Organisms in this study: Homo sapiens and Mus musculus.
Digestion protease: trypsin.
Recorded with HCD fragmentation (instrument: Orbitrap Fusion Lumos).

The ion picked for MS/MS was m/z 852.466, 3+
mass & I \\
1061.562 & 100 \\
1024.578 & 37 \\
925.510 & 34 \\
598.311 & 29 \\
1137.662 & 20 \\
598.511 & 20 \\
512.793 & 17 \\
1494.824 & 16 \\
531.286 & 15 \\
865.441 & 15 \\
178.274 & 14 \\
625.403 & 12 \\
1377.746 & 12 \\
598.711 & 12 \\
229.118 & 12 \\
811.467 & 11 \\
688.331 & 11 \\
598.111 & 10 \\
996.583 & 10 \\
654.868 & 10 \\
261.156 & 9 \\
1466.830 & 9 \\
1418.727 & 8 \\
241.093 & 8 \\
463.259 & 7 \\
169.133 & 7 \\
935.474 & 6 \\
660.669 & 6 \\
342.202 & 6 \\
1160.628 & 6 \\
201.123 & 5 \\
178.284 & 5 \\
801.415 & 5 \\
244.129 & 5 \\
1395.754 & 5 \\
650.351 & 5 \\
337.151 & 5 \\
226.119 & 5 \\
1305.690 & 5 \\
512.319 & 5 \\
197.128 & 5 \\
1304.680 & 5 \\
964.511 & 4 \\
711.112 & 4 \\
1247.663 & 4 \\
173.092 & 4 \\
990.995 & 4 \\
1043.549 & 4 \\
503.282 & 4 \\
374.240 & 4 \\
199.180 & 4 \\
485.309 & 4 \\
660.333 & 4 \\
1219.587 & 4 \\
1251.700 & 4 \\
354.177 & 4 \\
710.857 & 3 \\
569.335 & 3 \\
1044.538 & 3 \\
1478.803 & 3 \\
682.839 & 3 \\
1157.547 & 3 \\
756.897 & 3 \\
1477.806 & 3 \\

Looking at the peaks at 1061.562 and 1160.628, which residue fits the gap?
Subtraction gives 99.066, which matches the residue mass of valine (V) (99.068).

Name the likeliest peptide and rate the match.
RLIEIGENVLNGSVPVSQFEINK
Probability: 0.99
Competing matches: none in contention

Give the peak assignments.
* 169.133 = int(VP-CO)
* 197.128 = int(VP)
* 244.129 = y2-NH3
* 261.156 = y2
* 374.240 = y3
* 463.259 = b8^2
* 503.282 = y4
* 512.319 = b4
* 512.793 = b9^2
* 531.286 = y9^2
* 569.335 = b10^2
* 625.403 = b5
* 650.351 = y5
* 654.868 = b12^2
* 688.331 = int(PVSQFE)
* 811.467 = b7
* 865.441 = y7
* 925.510 = b8
* 964.511 = y8
* 996.583 = a9
* 1024.578 = b9
* 1043.549 = y9-H2O
* 1044.538 = y9-NH3
* 1061.562 = y9
* 1137.662 = b10
* 1160.628 = y10
* 1247.663 = y11
* 1251.700 = b11
* 1304.680 = y12
* 1305.690 = y12 iso1
* 1377.746 = b13-H2O
* 1395.754 = b13
* 1418.727 = y13
* 1466.830 = a14
* 1477.806 = b14-NH3
* 1478.803 = b14-NH3 iso1
* 1494.824 = b14